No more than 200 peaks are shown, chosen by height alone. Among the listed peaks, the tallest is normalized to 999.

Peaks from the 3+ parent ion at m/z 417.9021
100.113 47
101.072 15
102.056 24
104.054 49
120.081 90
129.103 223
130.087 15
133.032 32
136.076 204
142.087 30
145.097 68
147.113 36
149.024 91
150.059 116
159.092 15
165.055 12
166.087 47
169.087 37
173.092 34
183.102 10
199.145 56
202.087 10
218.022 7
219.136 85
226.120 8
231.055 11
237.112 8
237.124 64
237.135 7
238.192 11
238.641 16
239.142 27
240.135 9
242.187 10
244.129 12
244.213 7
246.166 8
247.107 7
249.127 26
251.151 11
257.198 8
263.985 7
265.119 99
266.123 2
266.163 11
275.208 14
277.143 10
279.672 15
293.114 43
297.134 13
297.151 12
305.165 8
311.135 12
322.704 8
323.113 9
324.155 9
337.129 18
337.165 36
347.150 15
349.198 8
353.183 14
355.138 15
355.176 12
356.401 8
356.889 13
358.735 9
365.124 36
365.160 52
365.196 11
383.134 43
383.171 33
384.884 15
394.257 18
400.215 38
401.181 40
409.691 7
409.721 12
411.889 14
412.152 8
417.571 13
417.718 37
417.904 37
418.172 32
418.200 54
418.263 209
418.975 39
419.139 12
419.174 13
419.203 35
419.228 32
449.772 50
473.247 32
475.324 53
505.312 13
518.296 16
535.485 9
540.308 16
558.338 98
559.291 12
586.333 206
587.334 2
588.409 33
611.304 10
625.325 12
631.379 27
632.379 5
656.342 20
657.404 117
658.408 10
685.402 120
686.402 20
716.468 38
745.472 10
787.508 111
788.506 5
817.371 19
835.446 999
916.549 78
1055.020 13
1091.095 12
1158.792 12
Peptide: ATYEAGALSLKK
ID confidence: 99%
Alternative assignments: nothing close
Modified residues: none; Calculated monoisotopic mass: 1250.6871 Da; Precursor error: -2.1 ppm; Share of listed intensity explained: 21%; Bonds covered: 8 of 11; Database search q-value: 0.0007; Organism: Homo sapiens; Precursor neutral mass: 1250.684 Da
Matched peaks: 129.103 = y1-H2O; 136.076 = immonium Y; 787.508 = y8; 916.549 = y9; 145.097 = a2; 475.324 = y4; 449.772 = y9-H2O(2+); 716.468 = y7; 417.904 = p(3+); 147.113 = y1; 173.092 = b2; 588.409 = y5; 102.056 = immonium E; 394.257 = y8(2+); 540.308 = y10(2+); 130.087 = y1-NH3; 275.208 = y2; 358.735 = y7(2+); 257.198 = y2-H2O; 788.506 = y8 M+1

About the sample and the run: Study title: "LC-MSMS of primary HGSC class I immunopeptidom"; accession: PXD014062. The sample comes from Homo sapiens. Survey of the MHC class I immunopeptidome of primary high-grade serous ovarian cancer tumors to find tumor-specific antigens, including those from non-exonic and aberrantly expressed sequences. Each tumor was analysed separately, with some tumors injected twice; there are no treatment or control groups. Sample conditions: material: ovarian tumor tissue; clinical group: high-grade serous ovarian carcinoma; extract: MHC class I immunoprecipitated peptides (W6/32). No enzymatic digestion preceded the measurement of these peptides. Tandem mass spectra were obtained on Q Exactive HF.